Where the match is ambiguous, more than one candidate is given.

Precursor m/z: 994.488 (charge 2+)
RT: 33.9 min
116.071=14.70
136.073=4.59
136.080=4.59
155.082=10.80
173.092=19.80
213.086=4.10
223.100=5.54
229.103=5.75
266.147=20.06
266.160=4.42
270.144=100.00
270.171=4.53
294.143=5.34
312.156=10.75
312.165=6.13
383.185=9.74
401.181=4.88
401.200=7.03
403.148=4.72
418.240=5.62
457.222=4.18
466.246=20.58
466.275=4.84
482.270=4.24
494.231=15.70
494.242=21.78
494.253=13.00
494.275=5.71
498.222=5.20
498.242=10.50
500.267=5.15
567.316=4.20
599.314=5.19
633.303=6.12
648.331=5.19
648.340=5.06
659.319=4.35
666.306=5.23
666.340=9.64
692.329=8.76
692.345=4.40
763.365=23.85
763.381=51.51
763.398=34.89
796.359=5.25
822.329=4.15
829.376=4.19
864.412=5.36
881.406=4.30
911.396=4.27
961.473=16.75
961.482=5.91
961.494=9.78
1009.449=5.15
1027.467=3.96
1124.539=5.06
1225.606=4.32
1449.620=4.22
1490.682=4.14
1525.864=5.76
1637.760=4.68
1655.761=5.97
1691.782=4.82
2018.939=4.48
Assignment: ETVAVNSYYPTPPAPMPGP
Confidence: almost certain
Theoretical neutral mass: 1986.9397 Da; Matched intensity: 54%; Source protein: Lipopolysaccharide-induced tumor necrosis factor-alpha factor (LITAF, Q99732); Protein's organism: Homo sapiens; Stretches of unproven order: E1-A4, N6-Y8, P13-A14
Assigned peaks:
y1: 116.071
y2: 173.092
y3: 270.144
y4: 401.181
y5: 498.242
y7: 666.340
y8: 763.381
y10: 961.482
b4: 401.200
b5: 500.267
b8: 864.412
b9: 1027.467
b10: 1124.539
b11: 1225.606
b14: 1490.682
y2-H2O: 155.082
b2-H2O: 213.086
b3-H2O: 312.156
b4-H2O: 383.185
b5-H2O: 482.270
b9-H2O: 1009.449
int(PM): 229.103
int(PPA): 266.147
int(PPAPM): 494.242
imm. Y: 136.073

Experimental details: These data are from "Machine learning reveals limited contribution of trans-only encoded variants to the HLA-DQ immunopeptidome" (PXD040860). In terms of species, the sample is from Homo sapiens. Sample details: run type: fraction series; strain: IHW09100; material: HLA-homozygous B lymphoblastoid cells; medium: RPMI with 15% fetal bovine serum and sodium pyruvate; extract: HLA-DQ-bound peptides (SPVL3 antibody affinity eluate); fraction: RP-HPLC fraction 22. The samples were not digested with a protease. Instrument = TripleTOF 5600.